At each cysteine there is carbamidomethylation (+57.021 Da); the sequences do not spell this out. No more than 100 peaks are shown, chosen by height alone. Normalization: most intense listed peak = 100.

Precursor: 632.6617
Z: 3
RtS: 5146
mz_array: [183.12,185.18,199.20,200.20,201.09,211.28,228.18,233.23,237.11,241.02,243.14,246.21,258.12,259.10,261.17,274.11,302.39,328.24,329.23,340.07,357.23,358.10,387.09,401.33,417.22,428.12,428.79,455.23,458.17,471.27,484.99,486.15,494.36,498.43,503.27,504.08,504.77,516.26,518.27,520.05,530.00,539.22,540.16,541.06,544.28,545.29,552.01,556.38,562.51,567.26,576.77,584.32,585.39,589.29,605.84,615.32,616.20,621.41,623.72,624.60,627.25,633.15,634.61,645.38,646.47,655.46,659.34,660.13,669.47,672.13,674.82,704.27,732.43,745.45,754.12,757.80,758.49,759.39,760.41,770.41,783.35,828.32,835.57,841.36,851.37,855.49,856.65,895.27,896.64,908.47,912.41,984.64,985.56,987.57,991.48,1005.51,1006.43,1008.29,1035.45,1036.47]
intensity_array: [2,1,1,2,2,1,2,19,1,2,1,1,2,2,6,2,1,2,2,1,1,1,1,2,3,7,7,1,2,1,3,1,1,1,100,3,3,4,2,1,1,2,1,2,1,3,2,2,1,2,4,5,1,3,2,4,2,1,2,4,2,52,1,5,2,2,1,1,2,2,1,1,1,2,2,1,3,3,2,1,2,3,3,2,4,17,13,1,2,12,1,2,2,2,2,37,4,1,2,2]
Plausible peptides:
  LNEQVAQEEPLEDLLR, probability 90%
Elemental formula: C81H134N22O30
Theoretical neutral mass: 1894.9636 Da
Backbone bonds with an ion: 7 of 15
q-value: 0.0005
From protein: Protein RRP5 homolog (Pdcd11, Q6NS46)
Location: 123-138
Organism: Mus musculus
Precursor neutral mass: 1894.963 Da
Residues whose order the peaks leave open: L1-N2, E3-V5, A6-Q7, D13-R16
Explained peaks: {"200.20": "a_2", "228.18": "b_2", "329.23": "a_3", "516.26": "y_4", "584.32": "b_5", "585.39": "b_5+i", "645.38": "y_5", "646.47": "y_5+i", "758.49": "y_6", "783.35": "b_7", "855.49": "y_7"}

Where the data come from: The sample was taken from Mus musculus. The study asks which proteins the TP53 target E3 ubiquitin ligase RNF144B controls during suppression of transformation. Oncogene-expressing (E1A and HRas G12V) mouse embryonic fibroblasts carrying a control shRNA against Renilla luciferase or an shRNA against Rnf144b were compared by label-free steady-state proteomics in three biological replicates each. enzyme=trypsin. The instrument was Orbitrap Eclipse, and the fragmentation method was HCD. MS2 resolution: low (0.5 m/z tolerance).